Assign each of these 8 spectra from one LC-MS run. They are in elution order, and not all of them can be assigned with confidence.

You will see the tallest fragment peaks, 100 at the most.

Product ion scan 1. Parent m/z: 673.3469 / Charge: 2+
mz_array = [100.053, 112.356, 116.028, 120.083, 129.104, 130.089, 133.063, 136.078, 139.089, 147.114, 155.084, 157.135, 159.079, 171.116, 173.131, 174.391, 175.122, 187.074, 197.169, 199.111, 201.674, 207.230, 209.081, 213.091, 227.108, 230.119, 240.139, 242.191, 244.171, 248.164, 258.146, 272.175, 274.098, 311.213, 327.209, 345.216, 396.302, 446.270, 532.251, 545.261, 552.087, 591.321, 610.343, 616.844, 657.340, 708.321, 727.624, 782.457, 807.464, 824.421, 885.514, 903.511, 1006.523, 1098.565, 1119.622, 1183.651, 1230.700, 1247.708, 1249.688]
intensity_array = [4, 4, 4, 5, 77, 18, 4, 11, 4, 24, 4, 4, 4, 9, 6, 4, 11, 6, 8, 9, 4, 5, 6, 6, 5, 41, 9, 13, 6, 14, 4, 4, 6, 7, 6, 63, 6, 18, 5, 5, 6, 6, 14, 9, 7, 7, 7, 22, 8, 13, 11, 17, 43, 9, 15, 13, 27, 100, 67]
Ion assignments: 147.114 y1, 248.164 y2, 345.216 y3, 446.270 y4, 824.421 y7, 242.191 b2, 129.104 y1-H2O, 130.089 y1-NH3, 327.209 y3-H2O, 591.321 y5-H2O, 1006.523 y9-H3PO4, 1119.622 y10-H3PO4, 311.213 b3-H3PO4, 903.511 b8-H3PO4, 136.078 immonium Y
Top candidate: KIS[Phospho]LNTYTPTK
Posterior probability: 0.98
Chemical formula: C57H97N14O21P | Source protein: Inositol hexakisphosphate and diphosphoinositol-pentakisphosphate kinase 2 (Ppip5k2, Q6ZQB6) | Residues the ladder does not order: K1-I2, S3-L4, N5-Y7

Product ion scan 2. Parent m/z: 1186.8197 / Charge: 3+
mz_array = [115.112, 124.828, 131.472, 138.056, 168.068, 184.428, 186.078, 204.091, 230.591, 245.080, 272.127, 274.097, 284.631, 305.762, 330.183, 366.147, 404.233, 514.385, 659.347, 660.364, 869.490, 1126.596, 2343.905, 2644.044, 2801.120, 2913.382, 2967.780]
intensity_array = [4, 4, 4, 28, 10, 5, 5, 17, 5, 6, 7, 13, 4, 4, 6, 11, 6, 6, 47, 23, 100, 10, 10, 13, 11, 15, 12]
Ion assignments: 404.233 y4, 659.347 y7, 330.183 y7++, 869.490 y9, 1126.596 y11, 245.080 int DE
Top candidate: S[Phospho]QSELDDQHDYDSVASDEDTDQEPLPSAGATR
Posterior probability: 0.20
Alternative assignments: SQS[Phospho]ELDDQHDYDSVASDEDTDQEPLPSAGATR (0.15); SQSELDDQHDYDS[Phospho]VASDEDTDQEPLPSAGATR (0.10); SQSELDDQHDYDSVAS[Phospho]DEDTDQEPLPSAGATR (0.05)
The fragments leave the site open.

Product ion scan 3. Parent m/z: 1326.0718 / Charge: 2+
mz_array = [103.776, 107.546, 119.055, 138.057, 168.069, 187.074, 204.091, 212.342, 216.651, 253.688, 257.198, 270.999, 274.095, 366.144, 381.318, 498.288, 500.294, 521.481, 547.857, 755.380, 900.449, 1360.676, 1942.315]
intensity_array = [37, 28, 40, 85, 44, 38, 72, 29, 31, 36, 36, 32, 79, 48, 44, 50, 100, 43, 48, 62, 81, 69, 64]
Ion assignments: 900.449 y9, 187.074 b2
Top candidate: GEEEPLVGSEDEAVET[Phospho]PTSDGPQAK
Posterior probability: 0.55

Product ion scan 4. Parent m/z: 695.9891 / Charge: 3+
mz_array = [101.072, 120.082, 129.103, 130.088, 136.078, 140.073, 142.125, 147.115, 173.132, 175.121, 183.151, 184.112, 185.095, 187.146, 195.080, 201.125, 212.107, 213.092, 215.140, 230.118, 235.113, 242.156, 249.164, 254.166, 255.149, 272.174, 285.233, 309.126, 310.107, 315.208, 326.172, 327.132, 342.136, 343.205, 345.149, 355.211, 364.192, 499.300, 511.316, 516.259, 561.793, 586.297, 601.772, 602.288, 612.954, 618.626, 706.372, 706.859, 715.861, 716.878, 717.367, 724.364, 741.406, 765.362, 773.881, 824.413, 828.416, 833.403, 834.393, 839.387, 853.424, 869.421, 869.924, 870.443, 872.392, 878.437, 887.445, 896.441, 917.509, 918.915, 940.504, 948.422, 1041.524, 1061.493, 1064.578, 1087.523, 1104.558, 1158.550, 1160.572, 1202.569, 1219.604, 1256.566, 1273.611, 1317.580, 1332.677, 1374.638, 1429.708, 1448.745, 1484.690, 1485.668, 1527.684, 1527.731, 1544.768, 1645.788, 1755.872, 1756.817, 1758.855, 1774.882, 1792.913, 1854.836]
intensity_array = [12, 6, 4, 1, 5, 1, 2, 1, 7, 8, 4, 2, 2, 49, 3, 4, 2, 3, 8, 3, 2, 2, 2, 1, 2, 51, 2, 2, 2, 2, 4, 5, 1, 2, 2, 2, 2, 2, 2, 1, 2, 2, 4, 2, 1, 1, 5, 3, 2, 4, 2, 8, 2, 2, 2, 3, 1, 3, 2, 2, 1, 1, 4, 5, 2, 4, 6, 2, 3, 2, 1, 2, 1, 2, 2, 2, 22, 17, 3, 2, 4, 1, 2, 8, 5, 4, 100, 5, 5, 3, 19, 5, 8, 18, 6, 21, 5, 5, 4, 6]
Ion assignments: 175.121 y1, 272.174 y2, 839.387 y6, 601.772 y9++, 1527.684 y12, 872.392 y14++, 215.140 b2, 343.205 b3, 254.166 y2-H2O, 255.149 y2-NH3, 355.211 y3-H3PO4, 511.316 y4-H3PO4, 741.406 y6-H3PO4, 870.443 y7-H3PO4, 1104.558 y9-H3PO4, 1332.677 y11-H3PO4, 1429.708 y12-H3PO4, 1544.768 y13-H3PO4, 1645.788 y14-H3PO4, 887.445 y15-H3PO4++, 326.172 b3-NH3, 187.146 a2, 315.208 a3, 101.072 immonium Q, 120.082 immonium F
Top candidate: TLQTDPIDSFETERT[Phospho]PR
Posterior probability: 0.98
Chemical formula: C85H137N24O35P | Source protein: Retinoblastoma-associated protein (Rb1, P13405) | Residues the ladder does not order: T1-L2, T4-D5, P6-D8, S9-E11, T12-T15

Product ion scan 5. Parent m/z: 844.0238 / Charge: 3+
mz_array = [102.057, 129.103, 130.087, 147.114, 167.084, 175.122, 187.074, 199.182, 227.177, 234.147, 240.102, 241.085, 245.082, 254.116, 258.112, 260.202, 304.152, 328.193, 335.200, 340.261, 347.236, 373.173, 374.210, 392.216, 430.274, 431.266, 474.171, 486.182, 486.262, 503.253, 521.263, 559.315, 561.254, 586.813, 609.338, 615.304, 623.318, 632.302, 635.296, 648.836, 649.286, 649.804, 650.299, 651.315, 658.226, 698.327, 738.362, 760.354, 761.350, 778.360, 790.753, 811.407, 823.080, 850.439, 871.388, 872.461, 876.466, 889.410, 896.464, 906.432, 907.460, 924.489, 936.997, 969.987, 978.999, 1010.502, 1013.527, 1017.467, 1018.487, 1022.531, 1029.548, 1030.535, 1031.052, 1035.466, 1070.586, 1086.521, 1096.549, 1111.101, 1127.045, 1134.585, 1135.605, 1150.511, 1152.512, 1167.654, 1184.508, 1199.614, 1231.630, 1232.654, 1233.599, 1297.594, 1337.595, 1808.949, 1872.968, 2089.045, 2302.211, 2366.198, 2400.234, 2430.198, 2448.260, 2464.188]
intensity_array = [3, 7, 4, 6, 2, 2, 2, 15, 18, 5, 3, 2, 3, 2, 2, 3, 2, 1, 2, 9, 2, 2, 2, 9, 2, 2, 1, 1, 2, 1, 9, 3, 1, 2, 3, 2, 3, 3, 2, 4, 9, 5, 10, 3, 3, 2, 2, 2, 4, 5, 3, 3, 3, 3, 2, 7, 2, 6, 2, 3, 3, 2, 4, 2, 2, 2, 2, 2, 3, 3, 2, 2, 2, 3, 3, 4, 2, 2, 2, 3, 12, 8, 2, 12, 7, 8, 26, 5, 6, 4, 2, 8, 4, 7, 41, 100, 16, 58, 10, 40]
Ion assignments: 147.114 y1, 234.147 y2, 392.216 y4, 521.263 y5, 650.299 y6, 778.360 y7, 906.432 y8, 1035.466 y9, 227.177 b2, 340.261 b3, 129.103 y1-H2O, 130.087 y1-NH3, 374.210 y4-H2O, 503.253 y5-H2O, 760.354 y7-H2O, 1017.467 y9-H2O, 924.489 b9-H3PO4, 1096.549 b11-H3PO4, 199.182 a2, 102.057 immonium E
Top candidate: ILLVDS[Phospho]PGM[Oxidation]GDGEDEQQEEGTSK
Posterior probability: 0.98
Chemical formula: C99H161N26O47PS | Source protein: General transcription factor 3C polypeptide 4 (Gtf3c4, Q8BMQ2) | Residues the ladder does not order: V4-D14, G20-T21

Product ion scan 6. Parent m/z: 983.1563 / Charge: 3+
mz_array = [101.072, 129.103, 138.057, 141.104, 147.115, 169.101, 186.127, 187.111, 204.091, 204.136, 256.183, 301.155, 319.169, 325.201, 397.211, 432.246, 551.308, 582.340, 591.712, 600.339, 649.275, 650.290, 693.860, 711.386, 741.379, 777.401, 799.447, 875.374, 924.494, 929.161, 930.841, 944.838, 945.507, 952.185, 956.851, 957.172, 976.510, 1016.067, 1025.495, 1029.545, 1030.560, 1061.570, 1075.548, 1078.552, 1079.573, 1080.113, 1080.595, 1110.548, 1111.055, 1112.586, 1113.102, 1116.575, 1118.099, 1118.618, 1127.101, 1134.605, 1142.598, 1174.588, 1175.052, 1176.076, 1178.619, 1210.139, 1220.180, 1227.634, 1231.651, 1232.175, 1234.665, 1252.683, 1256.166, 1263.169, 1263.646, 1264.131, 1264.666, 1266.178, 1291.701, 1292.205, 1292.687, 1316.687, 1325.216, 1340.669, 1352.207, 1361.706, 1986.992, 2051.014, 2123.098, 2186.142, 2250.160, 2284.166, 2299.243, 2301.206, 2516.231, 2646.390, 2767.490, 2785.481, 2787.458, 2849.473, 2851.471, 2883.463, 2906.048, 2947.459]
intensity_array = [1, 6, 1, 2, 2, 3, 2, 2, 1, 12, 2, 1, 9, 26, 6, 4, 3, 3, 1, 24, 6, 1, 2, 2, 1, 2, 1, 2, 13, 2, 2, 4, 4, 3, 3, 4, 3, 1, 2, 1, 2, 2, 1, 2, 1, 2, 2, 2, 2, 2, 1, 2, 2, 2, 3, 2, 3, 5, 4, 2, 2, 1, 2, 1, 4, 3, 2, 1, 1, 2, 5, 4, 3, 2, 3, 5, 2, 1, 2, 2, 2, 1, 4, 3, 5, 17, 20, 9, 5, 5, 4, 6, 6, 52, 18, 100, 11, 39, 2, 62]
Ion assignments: 147.115 y1, 204.136 y2, 319.169 y3, 432.246 y4, 600.339 y6, 799.447 y8, 1174.588 y11, 1263.169 y22++, 256.183 b2, 649.275 b5, 875.374 b7, 1025.495 b16++, 1110.548 b18++, 2516.231 b21, 129.103 y1-H2O, 186.127 y2-H2O, 187.111 y2-NH3, 301.155 y3-H2O, 582.340 y6-H2O, 711.386 y7-NH3, 325.201 b3-H3PO4, 551.308 b5-H3PO4, 777.401 b7-H3PO4, 976.510 b16-H3PO4++, 1061.570 b18-H3PO4++, 2250.160 b19-H3PO4, 1266.178 b22-H3PO4++, 2646.390 b23-H3PO4, 1352.207 b24-H3PO4++, 2947.459 prec, 101.072 immonium Q, 1111.055 b18++ 13C
Top candidate: RVS[Phospho]PEPELQLRPYQM[Oxidation]EVAQPALDGK
Posterior probability: 0.99
Chemical formula: C125H204N35O43PS | Source protein: Interferon-induced helicase C domain-containing protein 1 (Ifih1, Q8R5F7) | Residues the ladder does not order: R1-V2, P4-E5, P6-E7, L8-Q14, M15-E16, P20-A21

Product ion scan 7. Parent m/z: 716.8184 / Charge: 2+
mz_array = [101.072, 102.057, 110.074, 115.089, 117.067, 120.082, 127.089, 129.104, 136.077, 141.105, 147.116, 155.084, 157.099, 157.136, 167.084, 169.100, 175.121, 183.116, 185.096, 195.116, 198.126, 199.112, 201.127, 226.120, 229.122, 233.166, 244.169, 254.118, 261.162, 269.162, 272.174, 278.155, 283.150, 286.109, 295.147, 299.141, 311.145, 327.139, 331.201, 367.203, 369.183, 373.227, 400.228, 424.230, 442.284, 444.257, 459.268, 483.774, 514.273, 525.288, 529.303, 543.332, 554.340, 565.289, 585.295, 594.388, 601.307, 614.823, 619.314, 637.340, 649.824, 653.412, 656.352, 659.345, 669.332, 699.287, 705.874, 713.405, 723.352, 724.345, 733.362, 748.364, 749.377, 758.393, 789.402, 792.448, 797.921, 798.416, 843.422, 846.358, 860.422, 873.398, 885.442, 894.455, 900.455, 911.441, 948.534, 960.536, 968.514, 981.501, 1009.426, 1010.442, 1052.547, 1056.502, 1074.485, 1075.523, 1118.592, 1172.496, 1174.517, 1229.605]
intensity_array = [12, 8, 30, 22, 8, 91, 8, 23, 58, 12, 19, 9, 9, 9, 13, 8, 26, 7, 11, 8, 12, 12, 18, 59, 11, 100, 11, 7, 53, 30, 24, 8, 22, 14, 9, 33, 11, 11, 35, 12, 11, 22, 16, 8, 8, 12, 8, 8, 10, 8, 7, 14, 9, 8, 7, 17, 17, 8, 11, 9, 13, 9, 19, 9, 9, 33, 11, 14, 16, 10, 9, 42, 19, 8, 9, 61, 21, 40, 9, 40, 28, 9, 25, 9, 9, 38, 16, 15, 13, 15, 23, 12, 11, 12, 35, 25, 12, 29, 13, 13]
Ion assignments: 147.116 y1, 331.201 y3, 261.162 b2, 424.230 b3, 129.104 y1-H2O, 748.364 y7-H3PO4, 911.441 y8-H3PO4, 1074.485 y9-H3PO4, 233.166 a2, 120.082 immonium F, 136.077 immonium Y
Top candidate: IFYYFSNS[Phospho]PSK
Posterior probability: 0.95
Chemical formula: C66H90N13O21P | Source protein: Retinoblastoma-like protein 2 (Rbl2, Q64700) | Residues the ladder does not order: I1-F2, Y4-S8, P9-S10

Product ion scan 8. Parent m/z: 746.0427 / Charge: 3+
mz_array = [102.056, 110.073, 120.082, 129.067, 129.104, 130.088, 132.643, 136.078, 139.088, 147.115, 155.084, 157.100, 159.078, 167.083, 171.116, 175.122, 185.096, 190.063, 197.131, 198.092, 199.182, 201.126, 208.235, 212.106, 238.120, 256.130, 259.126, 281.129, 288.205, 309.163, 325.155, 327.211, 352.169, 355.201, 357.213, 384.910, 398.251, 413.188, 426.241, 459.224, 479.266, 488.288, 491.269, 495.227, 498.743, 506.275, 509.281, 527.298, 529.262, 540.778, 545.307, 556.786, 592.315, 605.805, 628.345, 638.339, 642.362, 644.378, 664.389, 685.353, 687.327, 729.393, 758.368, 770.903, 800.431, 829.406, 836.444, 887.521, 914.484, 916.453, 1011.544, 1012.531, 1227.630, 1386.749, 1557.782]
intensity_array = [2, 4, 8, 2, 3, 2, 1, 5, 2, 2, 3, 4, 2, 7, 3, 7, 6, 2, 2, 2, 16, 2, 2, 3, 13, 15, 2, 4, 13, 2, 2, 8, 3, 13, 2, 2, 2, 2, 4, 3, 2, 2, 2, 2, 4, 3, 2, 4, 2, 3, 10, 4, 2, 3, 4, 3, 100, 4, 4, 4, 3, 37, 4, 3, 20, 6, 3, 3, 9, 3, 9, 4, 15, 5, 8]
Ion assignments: 175.122 y1, 288.205 y2, 488.288 y4, 545.307 y5, 642.362 y6, 729.393 y7, 800.431 y8, 914.484 y9, 506.275 y10++, 527.298 y5-H2O, 540.778 y11-H3PO4++, 1227.630 y12-H3PO4, 1557.782 y16-H3PO4, 199.182 a2, 129.067 int GA, 155.084 int PG, 159.078 int SA, 171.116 int AV, 212.106 int PN, 238.120 int PSA-H2O, 256.130 int PSA, 355.201 int PSAV, 426.241 int PSAVA, 102.056 immonium E, 120.082 immonium F
Top candidate: LIPSAVATGTFS[Phospho]PNASPGAEIR
Posterior probability: 0.98
Chemical formula: C95H155N26O34P | Source protein: Serine/threonine-protein kinase N1 (Pkn1, P70268) | Residues the ladder does not order: L1-S12, A19-E20

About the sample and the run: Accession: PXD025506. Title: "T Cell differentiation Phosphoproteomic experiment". Sample: Mus musculus. The study asks how T cell receptor, TGF-beta receptor and IL-6 receptor signals combine to shape early kinase signalling during regulatory T cell versus Th17 induction. D10.G4.1 mouse CD4+ T cells were left unactivated or stimulated for 10 min with combinations of CD3/CD28 beads, TGF-beta1 and IL-6 (four biological replicates), and phosphopeptides were quantified label-free. Cells lysed in SDS, S-trap digestion with trypsin, C18 desalting, Fe-NTA phosphopeptide enrichment on AssayMAP Bravo; nanoACQUITY C18 100-min gradient, Q Exactive positive mode DDA, PEAKS label-free quantitation. Conditions of this sample: strain: D10.G4.1 T cell line; material: CD4+ T cells; time: 10 min; medium: RPMI 1640 with 10% fetal bovine serum and IL-2; extract: Fe-NTA phosphopeptide enrichment of tryptic digest. The digesting enzyme was trypsin. Instrument: Q Exactive HF.